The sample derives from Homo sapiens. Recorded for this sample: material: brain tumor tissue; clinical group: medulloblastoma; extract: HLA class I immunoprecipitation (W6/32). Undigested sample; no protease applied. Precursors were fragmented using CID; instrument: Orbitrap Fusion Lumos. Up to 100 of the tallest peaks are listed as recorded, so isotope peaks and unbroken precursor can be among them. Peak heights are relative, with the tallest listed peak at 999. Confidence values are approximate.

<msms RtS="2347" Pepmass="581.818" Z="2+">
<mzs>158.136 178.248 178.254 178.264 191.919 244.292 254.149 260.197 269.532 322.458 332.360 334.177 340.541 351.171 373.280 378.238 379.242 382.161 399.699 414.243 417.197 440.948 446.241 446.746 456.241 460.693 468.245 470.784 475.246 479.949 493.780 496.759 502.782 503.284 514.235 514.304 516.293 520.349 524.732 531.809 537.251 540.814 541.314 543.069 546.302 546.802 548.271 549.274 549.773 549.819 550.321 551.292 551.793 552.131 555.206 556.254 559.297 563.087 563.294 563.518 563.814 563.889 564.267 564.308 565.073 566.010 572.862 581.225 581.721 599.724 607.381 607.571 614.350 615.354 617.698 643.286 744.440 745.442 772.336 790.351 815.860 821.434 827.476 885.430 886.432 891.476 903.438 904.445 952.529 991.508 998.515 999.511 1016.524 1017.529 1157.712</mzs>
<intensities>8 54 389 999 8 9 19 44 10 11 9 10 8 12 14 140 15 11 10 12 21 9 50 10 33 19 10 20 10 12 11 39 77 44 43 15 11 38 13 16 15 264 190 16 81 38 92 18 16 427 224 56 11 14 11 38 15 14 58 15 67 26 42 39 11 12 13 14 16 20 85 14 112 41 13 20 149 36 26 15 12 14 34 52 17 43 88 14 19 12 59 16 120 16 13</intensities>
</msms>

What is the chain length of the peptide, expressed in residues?
A total of 10 residues.

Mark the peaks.
254.149: b3-H2O
260.197: y2
373.280: y3
414.243: y7-CH4SO²⁺
446.241: y7²⁺
446.746: y7²⁺ iso1
470.784: y8-CH4SO²⁺
493.780: y8-H2O²⁺
502.782: y8²⁺
503.284: y8²⁺ iso1
520.349: y4
546.302: y9²⁺
546.802: y9²⁺ iso1
549.819: precursor-CH4SO²⁺
550.321: precursor-CH4SO²⁺ iso1
556.254: b5
607.381: y5
643.286: b6
744.440: y6
745.442: y6 iso1
772.336: b7-H2O
790.351: b7
827.476: y7-CH4SO
885.430: b8-H2O
886.432: b8-H2O iso1
891.476: y7
903.438: b8
904.445: b8 iso1
952.529: b9-CH4SO
998.515: b9-H2O
999.511: b9-H2O iso1
1016.524: b9
1017.529: b9 iso1

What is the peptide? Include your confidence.
ASLM(+15.99)HSFILK
How sure: 0.99

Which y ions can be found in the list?
y2, y3, y4, y5, y6, y7, y8 and y9.

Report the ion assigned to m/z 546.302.
The identity of the m/z 546.302 peak is y9²⁺: the last 9 residues (SLMHSFILK), charge 2+.

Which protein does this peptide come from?
Dynein light chain roadblock-type 1 (DYNLRB1, Q9NP97), residues 43 to 52.

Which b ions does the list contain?
b5, b6, b7, b8 and b9.